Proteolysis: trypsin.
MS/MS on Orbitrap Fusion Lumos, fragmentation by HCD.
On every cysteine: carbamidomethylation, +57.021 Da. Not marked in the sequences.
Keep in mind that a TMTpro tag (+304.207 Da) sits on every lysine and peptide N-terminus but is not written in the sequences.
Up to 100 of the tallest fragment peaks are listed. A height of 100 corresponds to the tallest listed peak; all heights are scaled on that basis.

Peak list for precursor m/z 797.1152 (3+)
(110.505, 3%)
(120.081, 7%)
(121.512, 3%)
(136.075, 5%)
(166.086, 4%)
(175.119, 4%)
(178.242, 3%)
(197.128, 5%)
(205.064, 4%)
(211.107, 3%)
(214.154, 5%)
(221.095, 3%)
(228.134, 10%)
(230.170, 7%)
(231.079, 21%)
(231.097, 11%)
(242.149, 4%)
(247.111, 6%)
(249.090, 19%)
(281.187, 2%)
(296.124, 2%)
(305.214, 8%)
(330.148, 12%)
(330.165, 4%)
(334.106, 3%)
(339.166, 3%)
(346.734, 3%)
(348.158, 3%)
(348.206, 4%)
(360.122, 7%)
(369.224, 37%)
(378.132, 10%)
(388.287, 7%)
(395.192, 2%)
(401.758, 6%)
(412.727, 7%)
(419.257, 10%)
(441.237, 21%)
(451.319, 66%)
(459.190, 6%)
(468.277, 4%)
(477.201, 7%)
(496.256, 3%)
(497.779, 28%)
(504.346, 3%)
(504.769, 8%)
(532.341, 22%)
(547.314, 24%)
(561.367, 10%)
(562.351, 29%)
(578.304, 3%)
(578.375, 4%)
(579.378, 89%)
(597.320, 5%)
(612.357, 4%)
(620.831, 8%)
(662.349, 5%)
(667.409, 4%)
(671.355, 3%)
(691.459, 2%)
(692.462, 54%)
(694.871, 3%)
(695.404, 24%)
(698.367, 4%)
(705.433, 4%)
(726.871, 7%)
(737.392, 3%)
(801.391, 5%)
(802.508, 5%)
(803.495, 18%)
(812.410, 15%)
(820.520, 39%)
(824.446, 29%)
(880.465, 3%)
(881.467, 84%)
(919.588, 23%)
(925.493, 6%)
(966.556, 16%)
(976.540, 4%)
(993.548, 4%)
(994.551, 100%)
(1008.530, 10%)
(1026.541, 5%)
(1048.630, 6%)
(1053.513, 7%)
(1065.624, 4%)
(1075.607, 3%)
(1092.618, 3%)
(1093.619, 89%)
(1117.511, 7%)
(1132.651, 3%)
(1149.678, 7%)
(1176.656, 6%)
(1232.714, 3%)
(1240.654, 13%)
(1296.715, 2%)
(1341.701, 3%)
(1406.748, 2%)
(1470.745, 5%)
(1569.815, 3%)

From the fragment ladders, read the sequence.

A neutral mass of 2388.324 Da follows from the precursor at m/z 797.1152 with charge 3+.

y ions read from the C-terminal end; the starting point is water plus a proton (19.018):
y1 451.319: +432.301 = K(+304.21)
y2 579.378: +128.059 = Q
y3 692.462: +113.084 = L/I
y4 820.520: +128.058 = Q
y5 919.588: +99.068 = V
y6 1048.630: +129.042 = E
y7 1149.678: +101.048 = T
y8 1296.715: +147.037 = M(+15.99)
Delta (MH+ - last y): 1092.62 = residues not identified by this step

b-ion series, N-terminus onward, starting at 1.007 (a proton):
b1 419.257: +418.250 = N with the terminal +304.21
b2 532.341: +113.084 = L/I
b3 695.404: +163.063 = Y
b4 824.446: +129.042 = E
b5 881.467: +57.021 = G
b6 994.551: +113.084 = L/I
b7 1093.619: +99.068 = V
b8 1240.654: +147.035 = M(+15.99)
b9 1341.701: +101.047 = T
b10 1470.745: +129.044 = E
b11 1569.815: +99.070 = V

Sequence matched: NLYEGLVM[Oxidation]TEVQIQK (theoretical mass 2388.322 Da). Telling L from I takes more than these masses.

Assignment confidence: 0.99
Ion assignments:
- b6, 994.551
- b7, 1093.619
- y2, 579.378
- b5, 881.467
- y1, 451.319
- y3, 692.462
- y4, 820.520
- b4, 824.446
- y2-NH3, 562.351
- b3, 695.404
- y5, 919.588
- b2, 532.341
- int(M[Oxidation]T-H2O), 231.079
- int(M[Oxidation]T), 249.090
- y4-NH3, 803.495
- a6, 966.556
- b8, 1240.654
- int(VM[Oxidation]T-H2O), 330.148
- int(TE), 231.097
- y2-H2O, 561.367
- b1, 419.257
- int(M[Oxidation]TE), 378.132
- int(VQ), 228.134
- tag ion, 305.214
- int(M[Oxidation]TE-H2O), 360.122
- y7, 1149.678
- int(VM[Oxidation]TE), 477.201
- y6, 1048.630
- int(VM[Oxidation]), 247.111
- b8-CH4SO, 1176.656
- b10, 1470.745
- y4-H2O, 802.508
- int(QI-CO), 214.154
- immonium Y, 136.075
- int(QI), 242.149
- a7, 1065.624
- int(TEV), 330.165
- a3, 667.409
- b6-H2O, 976.540
- b9, 1341.701
- a2, 504.346
- b7-H2O, 1075.607
- y8-CH4SO, 1232.714
- int(M[Oxidation]T-CO), 221.095
- y3++, 346.734
- y7-NH3, 1132.651
- b11, 1569.815
- int(VM[Oxidation]T), 348.158
- y8, 1296.715
- b10-CH4SO, 1406.748
Apparently also in the isolation window: YETNLTFVGCVGM[Oxidation]LDPPR, 3+, precursor 797.07. Ions: y1 175.119, y3 369.224, b2 597.320, b3 698.367, y7 801.391, b4 812.410, b5 925.493, b6 1026.541, y10 1117.511